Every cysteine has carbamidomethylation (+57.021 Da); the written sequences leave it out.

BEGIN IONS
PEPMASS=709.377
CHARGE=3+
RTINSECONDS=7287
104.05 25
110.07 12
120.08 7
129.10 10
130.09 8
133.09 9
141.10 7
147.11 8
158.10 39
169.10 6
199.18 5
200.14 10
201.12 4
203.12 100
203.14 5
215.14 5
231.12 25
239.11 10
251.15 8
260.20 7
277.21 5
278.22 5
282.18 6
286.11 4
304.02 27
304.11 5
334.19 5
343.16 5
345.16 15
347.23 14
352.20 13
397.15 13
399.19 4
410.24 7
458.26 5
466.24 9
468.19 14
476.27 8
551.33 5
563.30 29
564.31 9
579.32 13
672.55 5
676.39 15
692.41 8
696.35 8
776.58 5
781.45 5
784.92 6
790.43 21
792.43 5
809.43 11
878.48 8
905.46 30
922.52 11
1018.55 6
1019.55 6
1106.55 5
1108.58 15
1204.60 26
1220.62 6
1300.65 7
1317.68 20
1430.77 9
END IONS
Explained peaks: 104.05: M immonium; 110.07: H immonium; 129.10: y1-18; 130.09: y1-17; 147.11: y1; 201.12: internal LS; 203.12: a2; 215.14: internal IT; 231.12: b2; 239.11: internal TH; 251.15: internal HL; 260.20: y2; 286.11: internal SES-18; 304.11: internal SES; 334.19: internal ITH-18; 343.16: internal IDN; 345.16: b3; 347.23: y3; 352.20: internal ITH; 458.26: y4-18; 466.24: internal NITH; 476.27: y4; 563.30: y5; 676.39: y6; 696.35: b6; 790.43: y7; 809.43: b7; 905.46: y8; 922.52: b8; 1018.55: y9; 1019.55: y9 iso1; 1108.58: b10; 1204.60: y11; 1317.68: y12; 1430.77: y13
Best hit: MVNITHLLGEIDNLSESLK (confident)
Calculated monoisotopic mass: 2125.1089 Da
Bond coverage: 14 of 18
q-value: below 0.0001
Organism: Helicobacter cinaedi
Precursor neutral mass: 2125.109 Da

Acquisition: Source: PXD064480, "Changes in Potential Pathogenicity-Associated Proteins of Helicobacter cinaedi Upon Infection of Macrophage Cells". The sample originates from Helicobacter cinaedi CCUG 18818 = ATCC BAA-847. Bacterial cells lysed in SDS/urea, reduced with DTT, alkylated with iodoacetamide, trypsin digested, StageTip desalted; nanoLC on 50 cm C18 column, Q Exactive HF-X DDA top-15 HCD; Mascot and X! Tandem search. Conditions of this sample: strain: ATCC BAA-847. The digest was prepared with trypsin.